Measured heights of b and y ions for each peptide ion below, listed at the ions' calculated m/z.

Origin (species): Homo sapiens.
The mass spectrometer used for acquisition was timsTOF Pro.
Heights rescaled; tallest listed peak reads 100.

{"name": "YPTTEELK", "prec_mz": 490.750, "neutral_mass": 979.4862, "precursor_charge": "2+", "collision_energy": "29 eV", "peaks": [[260.197, 24, "y2"], [389.239, 71, "y3"], [518.282, 46, "y4"], [619.330, 56, "y5"], [720.377, 100, "y6"], [817.430, 92, "y7"]]}

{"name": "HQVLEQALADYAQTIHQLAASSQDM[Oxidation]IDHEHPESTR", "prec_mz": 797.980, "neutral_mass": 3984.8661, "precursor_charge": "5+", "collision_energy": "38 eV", "peaks": [[266.125, 24, "b2"], [365.193, 51, "b3"], [368.193, 35, "b6^2"], [403.711, 100, "b7^2"], [460.253, 25, "b8^2"], [478.277, 42, "b4"], [495.772, 12, "b9^2"], [496.731, 31, "y8^2"], [589.294, 38, "y5"], [607.320, 55, "b5"], [610.786, 23, "y10^2"], [670.336, 16, "b12^2"], [684.304, 29, "y11^2"], [726.353, 25, "y6"], [735.378, 32, "b6"], [741.818, 12, "y12^2"], [806.416, 67, "b7"], [849.363, 27, "y14^2"], [855.396, 16, "y7"], [892.879, 42, "y15^2"], [919.500, 16, "b8"], [928.397, 10, "y16^2"], [963.916, 34, "y17^2"], [1066.050, 24, "b19^2"], [1084.487, 32, "y19^2"], [1101.569, 13, "b20^2"], [1105.564, 17, "b10"], [1107.481, 16, "y9"], [1153.017, 17, "y20^2"], [1367.601, 10, "y11"]]}

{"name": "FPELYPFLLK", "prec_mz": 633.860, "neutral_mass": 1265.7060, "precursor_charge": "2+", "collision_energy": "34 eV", "peaks": [[245.128, 69, "b2"], [260.197, 65, "y2"], [373.281, 47, "y3"], [374.171, 38, "b3"], [487.255, 65, "b4"], [520.349, 45, "y4"], [617.402, 100, "y5"], [650.318, 28, "b5"], [747.371, 28, "b6"], [780.465, 43, "y6"], [893.549, 51, "y7"], [894.440, 15, "b7"], [1007.524, 7, "b8"], [1022.592, 97, "y8"], [1119.645, 31, "y9"], [1120.608, 43, "b9"]]}

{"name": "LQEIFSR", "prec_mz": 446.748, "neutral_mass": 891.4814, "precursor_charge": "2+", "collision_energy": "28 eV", "peaks": [[242.150, 21, "b2"], [262.151, 18, "y2"], [371.193, 35, "b3"], [409.219, 34, "y3"], [522.303, 25, "y4"], [631.345, 14, "b5"], [651.346, 100, "y5"], [718.377, 4, "b6"], [779.405, 30, "y6"]]}